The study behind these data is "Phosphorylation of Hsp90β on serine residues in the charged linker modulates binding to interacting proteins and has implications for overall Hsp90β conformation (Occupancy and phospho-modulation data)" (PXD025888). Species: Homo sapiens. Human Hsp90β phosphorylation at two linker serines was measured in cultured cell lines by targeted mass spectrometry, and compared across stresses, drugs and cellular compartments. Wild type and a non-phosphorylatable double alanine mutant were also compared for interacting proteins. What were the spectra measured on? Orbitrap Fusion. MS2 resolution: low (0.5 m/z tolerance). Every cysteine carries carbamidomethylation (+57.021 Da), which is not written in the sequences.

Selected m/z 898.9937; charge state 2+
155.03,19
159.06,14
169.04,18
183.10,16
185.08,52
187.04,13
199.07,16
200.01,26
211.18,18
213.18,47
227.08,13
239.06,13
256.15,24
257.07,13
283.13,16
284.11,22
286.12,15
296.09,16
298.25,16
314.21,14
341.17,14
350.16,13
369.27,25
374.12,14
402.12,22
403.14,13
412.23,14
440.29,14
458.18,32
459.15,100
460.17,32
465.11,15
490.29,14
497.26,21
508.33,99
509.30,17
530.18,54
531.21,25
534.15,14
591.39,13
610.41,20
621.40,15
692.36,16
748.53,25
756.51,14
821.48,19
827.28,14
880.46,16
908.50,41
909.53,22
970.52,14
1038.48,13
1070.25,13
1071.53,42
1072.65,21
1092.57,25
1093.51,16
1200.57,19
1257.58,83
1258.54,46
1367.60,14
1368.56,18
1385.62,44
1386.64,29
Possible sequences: {"VLAQQGEYSEAIPILR(+10)": "99%"}
Chemical formula: C74[13C]6H131N17[15N]4O25
Calculated monoisotopic mass: 1795.9708 Da
Precursor mass error: +1.2 ppm
Cleavages seen: 12 of 15
Observed mass: 1795.973 Da
Residues the ladder does not order: V1-L2, P13-I14, L15-R16
Explained peaks:
298.25,y2+
508.33,y4+
621.40,y5+
692.36,y6+
821.48,y7+
908.50,y8+
1071.53,y9+
1200.57,y10+
1257.58,y11+
1385.62,y12+
213.18,b2+
284.11,b3+
412.23,b4+
490.29,y4-H2O+
256.15,a3+
185.08,y1+ or a2+
1368.56,b13-H2O+ or y12-NH3+
509.30,y4+ iso1
909.53,y8+ iso1
1072.65,y9+ iso1
1258.54,y11+ iso1